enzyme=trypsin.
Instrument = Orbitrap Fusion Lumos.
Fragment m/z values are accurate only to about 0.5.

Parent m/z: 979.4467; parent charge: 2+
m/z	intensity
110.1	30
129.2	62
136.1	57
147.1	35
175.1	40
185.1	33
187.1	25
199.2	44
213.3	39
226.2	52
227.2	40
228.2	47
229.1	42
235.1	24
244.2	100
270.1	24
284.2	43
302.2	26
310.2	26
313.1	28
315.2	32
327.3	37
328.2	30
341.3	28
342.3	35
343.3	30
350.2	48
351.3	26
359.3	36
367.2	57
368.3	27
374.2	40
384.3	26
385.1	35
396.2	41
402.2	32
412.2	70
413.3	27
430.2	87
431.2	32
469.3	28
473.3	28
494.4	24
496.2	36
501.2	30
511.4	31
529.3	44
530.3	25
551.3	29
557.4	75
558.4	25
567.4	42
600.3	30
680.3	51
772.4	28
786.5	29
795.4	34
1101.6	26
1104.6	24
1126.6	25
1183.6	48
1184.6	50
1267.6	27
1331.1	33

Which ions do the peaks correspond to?
147.1 is y1 | 310.2 is y2 | 367.2 is y3 | 496.2 is y4 | 567.4 is y5 | 680.3 is y6 | 795.4 is y7 | 1126.6 is y10 | 1183.6 is y11 | 302.2 is b3 | 359.3 is b4 | 430.2 is b5 | 529.3 is b6 | 129.2 is y1-H2O | 185.1 is b2-H2O | 284.2 is b3-H2O | 341.3 is b4-H2O | 412.2 is b5-H2O | 511.4 is b6-H2O | 175.1 is a2 | 402.2 is a5 | 600.3 is a7 | 136.1 is Imm-Y | 413.3 is b5-H2O M+1 | 431.2 is b5 M+1

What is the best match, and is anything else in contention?
- DSVGAVVM[+15.9949]GPYADLAEGM[+31.9898]K [90%]